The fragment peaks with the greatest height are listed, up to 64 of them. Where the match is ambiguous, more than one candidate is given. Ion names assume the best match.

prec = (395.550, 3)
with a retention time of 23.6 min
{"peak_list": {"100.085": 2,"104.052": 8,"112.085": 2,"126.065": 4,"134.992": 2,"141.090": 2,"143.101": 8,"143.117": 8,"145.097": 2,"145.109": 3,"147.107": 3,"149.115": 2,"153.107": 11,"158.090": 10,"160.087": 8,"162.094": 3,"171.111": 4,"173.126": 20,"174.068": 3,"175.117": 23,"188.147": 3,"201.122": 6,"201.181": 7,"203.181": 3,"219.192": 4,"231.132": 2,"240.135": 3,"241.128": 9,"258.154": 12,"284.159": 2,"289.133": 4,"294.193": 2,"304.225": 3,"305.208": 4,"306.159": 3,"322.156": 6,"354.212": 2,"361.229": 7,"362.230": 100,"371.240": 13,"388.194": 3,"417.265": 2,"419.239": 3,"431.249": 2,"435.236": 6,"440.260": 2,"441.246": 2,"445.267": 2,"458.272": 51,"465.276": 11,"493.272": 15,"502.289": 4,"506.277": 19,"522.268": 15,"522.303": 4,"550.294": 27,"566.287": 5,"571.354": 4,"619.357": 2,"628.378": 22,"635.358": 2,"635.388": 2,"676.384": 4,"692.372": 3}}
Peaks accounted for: 175.117: y1 | 322.156: y2 | 435.236: y3 | 522.268: y4 | 635.358: y5 | 692.372: y6 | 362.230: b1 | 493.272: b2 | 550.294: b3 | 158.090: y1-NH3 | 258.154: y2-CH4SO | 371.240: y3-CH4SO | 458.272: y4-CH4SO | 571.354: y5-CH4SO | 628.378: y6-CH4SO | 465.276: a2 | 522.303: a3 | 143.117: int. GL-CO | 171.111: int. GL | 173.126: int. LS-CO | 201.122: int. LS | 104.052: immonium M | 112.085: immonium R-NH3 | 305.208: tag ion
Top candidate: [+304.2054]-GMGLSLM[+15.9949]R, 95%; or [+304.2054]-GM[+15.9949]GLSLMR, 5%
Mods: an iTRAQ 8-plex tag on the N-terminus and oxidation on M7 | Molecular formula: C42[13C]7H89N14[15N]O14S2 | Calculated monoisotopic mass: 1183.6360 Da | Cleavages seen: 7 of 7 | Neutral mass: 1183.628 Da | Residues whose order the peaks leave open: none

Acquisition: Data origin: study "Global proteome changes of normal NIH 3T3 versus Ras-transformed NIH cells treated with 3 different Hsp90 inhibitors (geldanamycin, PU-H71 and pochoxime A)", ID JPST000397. The sample is from Mus musculus. Sample conditions: material: cultured fibroblast cells; time: 24 h treatment; medium: DMEM with 10% fetal bovine serum; mixed in run: normal NIH-3T3 and Ras-transformed NIH-3T3 cells treated with vehicle (DMSO), geldanamycin, PU-H71 or pochoxime A. The proteins underwent trypsin digestion. Data were collected on TripleTOF 5600.